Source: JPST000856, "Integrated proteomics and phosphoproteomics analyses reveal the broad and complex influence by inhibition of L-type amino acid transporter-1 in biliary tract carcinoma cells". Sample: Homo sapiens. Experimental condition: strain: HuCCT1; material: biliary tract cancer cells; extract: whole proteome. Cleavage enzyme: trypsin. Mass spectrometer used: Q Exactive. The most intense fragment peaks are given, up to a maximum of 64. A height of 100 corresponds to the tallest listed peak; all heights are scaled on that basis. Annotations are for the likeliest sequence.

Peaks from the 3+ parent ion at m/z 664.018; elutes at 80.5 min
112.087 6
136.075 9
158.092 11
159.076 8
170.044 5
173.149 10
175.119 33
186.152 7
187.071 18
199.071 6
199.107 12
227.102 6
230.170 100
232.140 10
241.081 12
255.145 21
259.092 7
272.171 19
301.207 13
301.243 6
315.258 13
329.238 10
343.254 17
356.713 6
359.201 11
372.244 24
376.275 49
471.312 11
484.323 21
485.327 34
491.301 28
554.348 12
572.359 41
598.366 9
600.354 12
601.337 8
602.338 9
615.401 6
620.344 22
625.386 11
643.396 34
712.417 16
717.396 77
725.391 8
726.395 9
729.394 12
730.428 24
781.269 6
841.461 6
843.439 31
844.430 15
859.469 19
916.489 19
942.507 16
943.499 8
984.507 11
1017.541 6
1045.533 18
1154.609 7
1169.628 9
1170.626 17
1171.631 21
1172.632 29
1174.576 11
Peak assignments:
- 230.170: tag ion
- 717.396: y4
- 376.275: y1
- 572.359: b4
- 643.396: b5
- 485.327: b3
- 491.301: y2
- 730.428: b6
- 372.244: b2
- 620.344: y3
- 859.469: b7
- 916.489: b8
- 1045.533: b9
- 187.071: internal EG
- 712.417: b6-H2O
- 301.207: b1
- 199.107: internal PQ[+0.9840]-CO
- 241.081: internal EE-H2O
- 554.348: b4-H2O
- 625.386: b5-H2O
- 359.201: y4++
- 1174.576: b10
- 602.338: y3-H2O
- 159.076: internal SA
- 259.092: internal EE
- 1017.541: a9
- 615.401: a5
- 841.461: b7-H2O
- 227.102: internal PQ[+0.9840]
Best candidate: [+229.1629]-AALSASEGEEVPQ[+0.9840]DK[+229.1629] [very strong, 99%]
Elemental formula: C79[13C]8H142N18[15N]2O32 | Theoretical neutral mass: 1989.0308 Da | Bond coverage: 14 of 14 | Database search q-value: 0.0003 | Taxon: Homo sapiens | Stretches of unproven order: none